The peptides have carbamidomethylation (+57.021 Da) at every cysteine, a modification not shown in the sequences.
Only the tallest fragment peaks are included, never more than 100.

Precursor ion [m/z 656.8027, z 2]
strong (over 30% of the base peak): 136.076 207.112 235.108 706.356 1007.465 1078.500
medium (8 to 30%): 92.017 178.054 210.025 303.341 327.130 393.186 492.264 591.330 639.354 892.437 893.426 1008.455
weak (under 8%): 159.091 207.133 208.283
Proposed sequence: AYADWDVVMSR
Confidence: 99%
Modified residues: none | Calculated mass: 1311.5918 Da | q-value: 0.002 | Taxon: Homo sapiens | Precursor neutral mass: 1311.591 Da | Peptide ends: one end was not made by the enzyme | Order taken from the database: A1-Y2, V8-R11
Annotated peaks: 136.076 [immonium Y]; 159.091 [immonium W]; 207.112 [a2+]; 235.108 [b2+]; 492.264 [y4+]; 591.330 [y5+]; 706.356 [y6+]; 892.437 [y7+]; 1007.465 [y8+]; 1078.500 [y9+]

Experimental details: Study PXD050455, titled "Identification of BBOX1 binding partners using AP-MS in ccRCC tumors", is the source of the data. The sample material stems from Homo sapiens. Experimental condition: material: cell-derived xenograft tumor; extract: HA-agarose immunoprecipitate, tryptic digest. Digestion: trypsin. The measurements used Q Exactive HF as the mass spectrometer and HCD for fragmentation.